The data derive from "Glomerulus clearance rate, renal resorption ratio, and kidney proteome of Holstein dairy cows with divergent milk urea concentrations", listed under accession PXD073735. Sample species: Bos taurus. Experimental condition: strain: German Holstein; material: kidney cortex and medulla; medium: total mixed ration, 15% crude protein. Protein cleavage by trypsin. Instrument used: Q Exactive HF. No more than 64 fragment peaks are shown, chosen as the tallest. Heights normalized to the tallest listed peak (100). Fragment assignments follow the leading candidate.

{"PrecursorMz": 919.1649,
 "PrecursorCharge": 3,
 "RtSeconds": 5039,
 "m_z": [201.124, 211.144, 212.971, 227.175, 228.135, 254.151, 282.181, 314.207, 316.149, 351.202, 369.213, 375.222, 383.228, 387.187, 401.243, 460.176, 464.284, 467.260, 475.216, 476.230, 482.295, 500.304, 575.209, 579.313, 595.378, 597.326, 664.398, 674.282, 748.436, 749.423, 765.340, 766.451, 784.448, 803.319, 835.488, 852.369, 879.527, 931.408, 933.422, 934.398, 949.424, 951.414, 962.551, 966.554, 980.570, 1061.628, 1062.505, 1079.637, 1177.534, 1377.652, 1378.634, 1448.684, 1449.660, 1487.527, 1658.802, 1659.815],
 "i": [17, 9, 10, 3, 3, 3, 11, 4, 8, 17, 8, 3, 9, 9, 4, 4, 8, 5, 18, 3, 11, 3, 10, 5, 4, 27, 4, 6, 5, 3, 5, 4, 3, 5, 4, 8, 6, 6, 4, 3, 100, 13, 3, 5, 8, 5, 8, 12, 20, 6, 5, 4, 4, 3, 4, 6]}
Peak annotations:
m/z 201.124: b2
m/z 211.144: internal-PI
m/z 227.175: internal-IL
m/z 228.135: internal-LN
m/z 282.181: internal-PIA
m/z 314.207: b3
m/z 316.149: internal-SID
m/z 369.213: internal-PIAS
m/z 375.222: y3
m/z 383.228: b4-H2O
m/z 387.187: internal-ASID
m/z 401.243: b4
m/z 475.216: y8^2+
m/z 482.295: b5-H2O
m/z 500.304: b5
m/z 575.209: internal-PSGW[Dioxidation]D
m/z 595.378: b6-H2O
m/z 597.326: internal-PIASID
m/z 765.340: y6
m/z 766.451: b8-H2O
m/z 784.448: b8
m/z 852.369: y7
m/z 879.527: b9-H2O
m/z 931.408: y8-H2O
m/z 949.424: y8
m/z 980.570: b10-H2O
m/z 1062.505: y9
m/z 1079.637: b11-H2O
m/z 1177.534: y10
m/z 1377.652: y12
m/z 1448.684: y13
m/z 1658.802: y15
m/z 1659.815: y15 M+1
Rank 1: SILSVLNGLTVPIASIDIPSGW[Dioxidation]DVEK
Confidence in the match: 85%
Lower-ranked matches: none
Modified residues: dioxidation on W22
Elemental formula: C124H203N29O41
Calculated monoisotopic mass: 2754.4691 Da
Intensity explained: 74%
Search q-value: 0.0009
Order taken from the database: S1-I2, L6-G8, L9-V11, P12-I13, S15-I16, G21-D23, V24-K26